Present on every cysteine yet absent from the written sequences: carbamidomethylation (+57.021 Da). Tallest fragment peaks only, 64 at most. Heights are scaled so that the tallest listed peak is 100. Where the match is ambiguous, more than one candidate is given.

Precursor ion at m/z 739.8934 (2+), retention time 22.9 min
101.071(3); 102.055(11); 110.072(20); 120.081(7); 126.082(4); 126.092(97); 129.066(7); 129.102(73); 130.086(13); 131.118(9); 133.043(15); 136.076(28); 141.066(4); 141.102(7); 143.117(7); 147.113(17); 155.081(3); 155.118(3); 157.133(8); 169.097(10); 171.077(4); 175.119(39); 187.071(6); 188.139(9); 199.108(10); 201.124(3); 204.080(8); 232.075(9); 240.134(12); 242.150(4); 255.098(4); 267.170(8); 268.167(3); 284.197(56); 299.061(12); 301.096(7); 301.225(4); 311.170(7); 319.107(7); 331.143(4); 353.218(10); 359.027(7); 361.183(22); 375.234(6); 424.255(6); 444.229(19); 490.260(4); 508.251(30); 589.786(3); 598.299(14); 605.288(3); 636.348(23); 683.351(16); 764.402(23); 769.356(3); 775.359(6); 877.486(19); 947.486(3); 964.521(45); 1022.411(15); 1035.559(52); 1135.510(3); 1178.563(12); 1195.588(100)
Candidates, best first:
1. (+42.01)-LKCASLQKFGER: medium
2. LK(+42.01)CASLQKFGER: very low
The site of the modification is ambiguous.
Protein match: Albumin (ALB, P02768); Position in protein: 222-233; Protein's organism: Homo sapiens
Annotation (first sequence): 1195.588 -> y10+, 284.197 -> b2+, 1035.559 -> y9+, 964.521 -> y8+, 175.119 -> y1+, 508.251 -> y4+, 636.348 -> y5+, 764.402 -> y6+, 361.183 -> y3+, 877.486 -> y7+, 444.229 -> b3+, 133.043 -> C(cam) immonium, 598.299 -> y10++, 1178.563 -> y10-NH3+, 102.055 -> E immonium, 232.075 -> CA internal, 267.170 -> b2-NH3+, 204.080 -> CA-CO internal, 319.107 -> CAS internal, 301.096 -> CAS-H2O internal, 120.081 -> F immonium, 187.071 -> GE internal, 242.150 -> LQ internal, 589.786 -> y10-NH3++, 201.124 -> SL internal, 947.486 -> y8-NH3+, 101.071 -> Q immonium

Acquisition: The origin of the sample is Homo sapiens. Sample details: strain: HUVEC (primary human umbilical vein endothelial cells); treatment: untreated; method: shotgun LC-MS/MS, Q Exactive. Proteins were cut into peptides with trypsin. The fragments were produced by HCD.